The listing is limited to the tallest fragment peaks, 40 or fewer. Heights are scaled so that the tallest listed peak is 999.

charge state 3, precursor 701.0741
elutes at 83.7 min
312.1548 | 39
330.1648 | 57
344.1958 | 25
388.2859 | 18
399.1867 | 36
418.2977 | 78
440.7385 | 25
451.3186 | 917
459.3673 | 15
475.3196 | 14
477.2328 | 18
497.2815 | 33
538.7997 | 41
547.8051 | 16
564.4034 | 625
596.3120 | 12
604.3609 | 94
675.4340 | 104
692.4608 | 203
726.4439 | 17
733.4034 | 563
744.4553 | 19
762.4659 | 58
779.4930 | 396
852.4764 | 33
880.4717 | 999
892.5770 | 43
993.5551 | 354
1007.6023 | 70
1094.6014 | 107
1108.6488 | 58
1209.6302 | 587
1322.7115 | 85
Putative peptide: (tmtpro)-IGEEFLTDLSQLK(tmtpro)
P(correct): 99%
Formula: C83[13C]14H159N17[15N]4O29 | Calculated mass: 2100.1964 Da | Precursor mass error: +2.0 ppm | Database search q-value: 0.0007 | Neutral mass: 2100.200 Da | Stretches of unproven order: none
Marked peaks: 451.3186 y1; 564.4034 y2; 692.4608 y3; 779.4930 y4; 892.5770 y5; 1007.6023 y6; 1108.6488 y7; 418.2977 b1; 475.3196 b2; 604.3609 b3; 733.4034 b4; 880.4717 b5; 993.5551 b6; 1094.6014 b7; 1209.6302 b8; 1322.7115 b9; 675.4340 y3-NH3; 762.4659 y4-NH3; 852.4764 a5; 312.1548 internal LTD-H2O; 330.1648 internal LTD; 477.2328 internal FLTD

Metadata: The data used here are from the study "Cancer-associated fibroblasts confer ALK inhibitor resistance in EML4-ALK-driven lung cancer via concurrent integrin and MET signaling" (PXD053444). The sample is from Homo sapiens. Recorded for this sample: run type: fraction series; extract: whole proteome (no phospho-enrichment); tmt channels: vehicle (DMSO) or ALK inhibitor (AL1), monoculture or coculture with fibroblasts, 4 replicates each; fraction: 17. The protease here was trypsin. Measured on Q Exactive.